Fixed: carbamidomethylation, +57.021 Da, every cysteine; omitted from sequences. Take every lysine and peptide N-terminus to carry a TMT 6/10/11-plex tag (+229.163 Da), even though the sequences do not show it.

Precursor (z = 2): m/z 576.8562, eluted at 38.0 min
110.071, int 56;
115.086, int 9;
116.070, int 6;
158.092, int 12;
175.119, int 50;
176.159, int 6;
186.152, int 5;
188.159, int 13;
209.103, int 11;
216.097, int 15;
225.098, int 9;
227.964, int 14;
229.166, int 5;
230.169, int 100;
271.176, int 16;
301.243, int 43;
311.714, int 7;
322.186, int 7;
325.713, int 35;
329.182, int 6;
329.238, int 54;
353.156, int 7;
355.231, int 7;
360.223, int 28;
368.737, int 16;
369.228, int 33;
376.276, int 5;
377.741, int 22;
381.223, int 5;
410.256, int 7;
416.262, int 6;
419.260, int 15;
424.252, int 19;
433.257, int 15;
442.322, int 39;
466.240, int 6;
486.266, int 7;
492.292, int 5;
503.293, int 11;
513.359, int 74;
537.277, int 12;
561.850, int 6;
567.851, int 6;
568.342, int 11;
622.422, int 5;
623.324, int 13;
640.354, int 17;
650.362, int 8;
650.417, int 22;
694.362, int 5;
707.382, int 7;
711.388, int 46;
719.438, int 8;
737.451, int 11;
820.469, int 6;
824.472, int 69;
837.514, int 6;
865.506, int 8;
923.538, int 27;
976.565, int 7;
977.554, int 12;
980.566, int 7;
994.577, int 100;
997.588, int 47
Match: VIAHSQIR
Conf.: 99%
Modified residues: only the fixed ones | Formula: C48[13C]4H90N15[15N]O13 | Mass error: +0.1 ppm | Cleavages seen: 7 of 7 | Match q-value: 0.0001 | Neutral mass: 1151.698 Da | Residues whose order the peaks leave open: none
Peak annotations:
110.07: imm. H
158.09: y1-NH3
175.12: y1
209.10: internal AH
216.10: internal SQ
225.10: internal HS
230.17: cleaved tag
271.18: y2-NH3
301.24: a1
322.19: internal IAH
325.71: b4^2+
329.18: internal SQI
329.24: b1
353.16: internal HSQ
360.22: b5-H2O^2+
369.23: b5^2+
416.26: y3
424.25: b6-H2O^2+
433.26: b6^2+
442.32: b2
466.24: internal HSQI
486.27: y4-NH3
503.29: y4
513.36: b3
567.85: parent-H2O^2+
568.34: parent-NH3^2+
622.42: a4
623.32: y5-NH3
640.35: y5
650.42: b4
694.36: y6-NH3
711.39: y6
719.44: b5-H2O
737.45: b5
824.47: y7
837.51: a6
865.51: b6

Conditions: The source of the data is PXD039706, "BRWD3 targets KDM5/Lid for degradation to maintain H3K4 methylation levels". Source organism: Drosophila melanogaster. Sample details: material: embryos; time: 18-24 h after egg laying; extract: anti-HA immunoprecipitation; mixed conditions: BRWD3-HA IP and Oregon-R control IP, 3 replicates each. The digesting enzyme was trypsin. Tandem mass spectra were obtained on Orbitrap Fusion by means of HCD fragmentation.